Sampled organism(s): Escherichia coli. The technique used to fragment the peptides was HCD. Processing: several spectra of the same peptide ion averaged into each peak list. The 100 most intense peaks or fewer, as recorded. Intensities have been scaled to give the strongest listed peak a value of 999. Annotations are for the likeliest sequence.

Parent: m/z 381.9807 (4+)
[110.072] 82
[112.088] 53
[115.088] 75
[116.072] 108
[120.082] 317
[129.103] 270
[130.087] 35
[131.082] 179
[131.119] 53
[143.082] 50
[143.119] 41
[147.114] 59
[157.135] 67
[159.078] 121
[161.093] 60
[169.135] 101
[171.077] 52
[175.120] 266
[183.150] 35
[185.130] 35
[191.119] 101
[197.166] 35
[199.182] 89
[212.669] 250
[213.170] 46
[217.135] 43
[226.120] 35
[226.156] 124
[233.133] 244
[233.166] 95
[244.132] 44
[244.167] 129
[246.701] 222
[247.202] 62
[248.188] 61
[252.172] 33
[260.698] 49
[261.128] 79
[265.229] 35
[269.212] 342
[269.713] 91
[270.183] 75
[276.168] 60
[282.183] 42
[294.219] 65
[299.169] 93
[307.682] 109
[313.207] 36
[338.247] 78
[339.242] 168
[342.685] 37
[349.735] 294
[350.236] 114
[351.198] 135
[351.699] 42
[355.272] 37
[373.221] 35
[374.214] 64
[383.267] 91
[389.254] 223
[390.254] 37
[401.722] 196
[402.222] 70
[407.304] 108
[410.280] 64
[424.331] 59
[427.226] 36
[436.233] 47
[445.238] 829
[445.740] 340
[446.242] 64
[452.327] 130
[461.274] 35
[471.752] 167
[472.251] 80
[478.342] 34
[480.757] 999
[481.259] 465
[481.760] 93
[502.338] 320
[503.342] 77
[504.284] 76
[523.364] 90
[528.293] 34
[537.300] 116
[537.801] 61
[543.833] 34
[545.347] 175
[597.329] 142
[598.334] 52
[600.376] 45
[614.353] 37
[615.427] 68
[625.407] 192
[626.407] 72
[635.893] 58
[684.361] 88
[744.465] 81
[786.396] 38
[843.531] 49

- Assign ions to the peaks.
  112.088 = imm(R-NH3), 175.120 = y(1), 226.156 = b(2), 299.169 = y(4)-NH3++, 307.682 = y(4)++, 313.207 = y(2)-H2O, 339.242 = b(3), 342.685 = y(5)-NH3++, 351.198 = y(5)++, 351.699 = y(5)++ M+1, 355.272 = int(KLI), 401.722 = y(6)++, 402.222 = y(6)++ M+1, 424.331 = a(4), 436.233 = y(7)-H2O++, 445.238 = y(7)++, 445.740 = y(7)++ M+1, 446.242 = y(7)++ M+2, 452.327 = b(4), 471.752 = y(8)-H2O++, 472.251 = y(8)-H2O++ M+1, 480.757 = y(8)++, 481.259 = y(8)++ M+1, 481.760 = y(8)++ M+2, 528.293 = y(9)-H2O++, 537.300 = y(9)++, 537.801 = y(9)++ M+1, 597.329 = y(4)-NH3, 598.334 = y(4)-NH3 M+1, 614.353 = y(4), 684.361 = y(5)-NH3

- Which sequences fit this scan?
  1. PKLILASTSPWRR: almost certain, 99%

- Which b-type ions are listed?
  b2, b3 and b4.

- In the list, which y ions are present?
  y1, y4, y5, y6, y7, y8 and y9.

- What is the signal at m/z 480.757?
  Peak m/z 480.757 -> y(8)++: the last 8 residues (ASTSPWRR), charge 2+.

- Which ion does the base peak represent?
  m/z 480.757 represents y(8)++, namely the last 8 residues (ASTSPWRR), charge 2+.